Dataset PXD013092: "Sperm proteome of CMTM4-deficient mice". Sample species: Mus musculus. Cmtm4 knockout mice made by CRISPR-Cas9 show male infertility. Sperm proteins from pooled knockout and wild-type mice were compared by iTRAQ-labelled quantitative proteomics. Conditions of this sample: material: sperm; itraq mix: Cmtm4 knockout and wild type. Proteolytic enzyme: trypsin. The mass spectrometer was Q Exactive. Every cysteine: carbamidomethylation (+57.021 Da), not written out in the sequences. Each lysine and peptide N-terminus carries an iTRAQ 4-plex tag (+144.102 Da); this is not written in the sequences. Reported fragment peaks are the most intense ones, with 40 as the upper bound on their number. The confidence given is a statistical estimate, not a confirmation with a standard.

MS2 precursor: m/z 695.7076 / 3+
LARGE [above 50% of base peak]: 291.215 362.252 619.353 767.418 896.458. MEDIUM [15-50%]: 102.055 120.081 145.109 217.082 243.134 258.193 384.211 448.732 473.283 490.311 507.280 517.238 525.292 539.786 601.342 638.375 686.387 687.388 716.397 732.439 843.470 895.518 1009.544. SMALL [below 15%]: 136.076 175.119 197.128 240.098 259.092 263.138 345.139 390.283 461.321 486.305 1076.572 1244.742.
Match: HATALEELSEQLEQAK (99%)
PTMs: only the fixed ones | Elemental formula: C84[13C]6H149N23[15N]2O31 | Share of listed intensity explained: 77% | Organism: Mus musculus | Residues whose order the peaks leave open: H1-A4, S9-Q11
Fragment annotation:
  291.215 y1
  362.252 y2
  490.311 y3
  619.353 y4
  732.439 y5
  1076.572 y8
  525.292 b4
  638.375 b5
  767.418 b6
  384.211 b6++
  896.458 b7
  448.732 b7++
  1009.544 b8
  473.283 y3-NH3
  601.342 y4-H2O
  843.470 y6-NH3
  507.280 b4-H2O
  539.786 b9-H2O++
  217.082 int. SE
  243.134 int. LE
  259.092 int. EE
  345.139 int. SEQ
  102.055 imm(E)
  145.109 tag ion